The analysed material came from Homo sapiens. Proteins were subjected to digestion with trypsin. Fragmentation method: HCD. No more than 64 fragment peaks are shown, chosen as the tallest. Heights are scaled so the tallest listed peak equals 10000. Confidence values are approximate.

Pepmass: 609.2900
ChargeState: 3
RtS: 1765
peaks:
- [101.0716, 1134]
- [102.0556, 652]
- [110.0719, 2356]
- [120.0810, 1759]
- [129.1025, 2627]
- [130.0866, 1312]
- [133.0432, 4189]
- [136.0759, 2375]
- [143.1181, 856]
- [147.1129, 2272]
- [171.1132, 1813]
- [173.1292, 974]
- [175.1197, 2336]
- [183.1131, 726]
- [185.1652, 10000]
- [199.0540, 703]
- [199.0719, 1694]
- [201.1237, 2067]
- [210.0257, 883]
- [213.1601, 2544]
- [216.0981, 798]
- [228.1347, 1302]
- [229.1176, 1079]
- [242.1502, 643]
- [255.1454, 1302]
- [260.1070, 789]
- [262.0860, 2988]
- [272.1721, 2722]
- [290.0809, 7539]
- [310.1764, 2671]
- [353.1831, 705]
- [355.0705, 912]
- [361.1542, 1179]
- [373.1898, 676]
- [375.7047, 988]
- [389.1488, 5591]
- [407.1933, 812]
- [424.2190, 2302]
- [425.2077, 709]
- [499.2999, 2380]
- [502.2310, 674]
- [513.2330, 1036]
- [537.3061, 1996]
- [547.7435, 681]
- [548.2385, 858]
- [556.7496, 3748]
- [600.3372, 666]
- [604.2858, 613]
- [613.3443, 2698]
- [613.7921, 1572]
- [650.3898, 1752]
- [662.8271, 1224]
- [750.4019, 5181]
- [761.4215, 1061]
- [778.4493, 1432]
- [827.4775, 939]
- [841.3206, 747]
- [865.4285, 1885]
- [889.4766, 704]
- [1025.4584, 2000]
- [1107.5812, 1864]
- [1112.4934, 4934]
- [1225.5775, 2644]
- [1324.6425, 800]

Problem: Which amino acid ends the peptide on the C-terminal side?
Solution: Arginine, i.e. R.

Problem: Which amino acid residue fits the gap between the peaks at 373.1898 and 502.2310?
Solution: The spacing comes out at 129.0412. That corresponds to glutamate (E), residue mass 129.0426.

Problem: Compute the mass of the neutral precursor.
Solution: With 1.00728 as the proton mass, (m/z − 1.00728) × 3 = 1824.848 Da.

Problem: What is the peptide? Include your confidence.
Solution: IVC(cam)EVLSC(cam)DHNGGLPR (prob. 0.90)

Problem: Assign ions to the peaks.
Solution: 185.1652: a2, 290.0809: internal C(cam)E, 389.1488: internal VC(cam)E, 750.4019: y7, 1112.4934: y10, 133.0432: imm(C(cam)), 556.7496: y10^2+, 262.0860: internal C(cam)E-CO, 272.1721: y2, 613.3443: y6, 1225.5775: y11, 213.1601: b2, 499.2999: y5, 110.0719: imm(H), 175.1197: y1, 201.1237: internal LS, 1025.4584: y9, 865.4285: y8, 171.1132: internal GL, 228.1347: internal GGL, 255.1454: y2-NH3, 662.8271: y12^2+, 361.1542: internal LSC(cam), 229.1176: internal EV, 513.2330: y9^2+, 375.7047: y7^2+, 173.1292: internal LS-CO, 548.2385: y10-NH3^2+, 143.1181: internal GL-CO, 1324.6425: y12, 260.1070: internal VC(cam), 183.1131: internal LS-H2O, 547.7435: y10-H2O^2+, 373.1898: b3, 502.2310: b4, 102.0556: imm(E), 604.2858: y11-H2O^2+

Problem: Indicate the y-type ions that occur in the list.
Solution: y1, y2, y5, y6, y7, y8, y9, y10, y11 and y12.

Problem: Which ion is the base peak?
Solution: The peak at m/z 185.1652 is assigned to a2, which represents the first 2 residues (IV), charge 1+, minus CO.

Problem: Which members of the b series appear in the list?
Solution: b2, b3 and b4.